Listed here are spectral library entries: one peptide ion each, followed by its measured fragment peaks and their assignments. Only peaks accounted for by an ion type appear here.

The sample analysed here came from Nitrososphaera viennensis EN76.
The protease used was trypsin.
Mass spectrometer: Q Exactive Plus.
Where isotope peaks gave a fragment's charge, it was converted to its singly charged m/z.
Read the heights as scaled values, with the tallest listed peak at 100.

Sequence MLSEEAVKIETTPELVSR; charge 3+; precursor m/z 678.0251
217.14 = 100 [a(2)];
700.40 = 77 [y(6)];
1787.94 = 39 [y(16)];
1031.54 = 34 [y(9)];
1144.62 = 28 [y(10)];
245.13 = 22 [b(2)];
1272.71 = 21 [y(11)];
902.49 = 20 [y(8)];
417.16 = 19 [SEEA internal];
801.44 = 11 [y(7)];
474.30 = 10 [y(4)];
217.08 = 6 [SE internal];
603.35 = 4 [y(5)];
201.12 = 4 [LS internal];
346.12 = 4 [SEE internal];
332.16 = 3 [b(3)];
228.17 = 3 [VK internal];
199.11 = 2 [TP internal];
786.44 = 2 [y(14)(2+)];
189.09 = 2 [SE-CO internal];
361.22 = 2 [y(3)];
340.19 = 2 [PEL internal];
1013.53 = 1 [y(9)-H2O];
472.28 = 1 [KIET internal];
175.12 = 1 [y(1)];
227.10 = 1 [PE internal];
171.11 = 1 [AV internal]
Chance of being right: 0.99

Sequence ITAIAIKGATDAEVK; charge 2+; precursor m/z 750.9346
1500.86 = 100 [precursor];
790.39 = 62 [y(8)];
268.16 = 59 [b(3)-H2O];
470.30 = 47 [b(5)];
1031.57 = 37 [y(10)];
286.17 = 32 [b(3)];
147.11 = 30 [y(1)];
918.49 = 23 [y(9)];
246.18 = 21 [y(2)];
1102.61 = 19 [y(11)];
215.14 = 13 [b(2)];
357.21 = 13 [y(3)-H2O];
399.26 = 12 [b(4)];
371.27 = 12 [a(4)];
130.09 = 12 [y(1)-NH3];
129.10 = 10 [y(1)-H2O]
Chance of being right: 0.99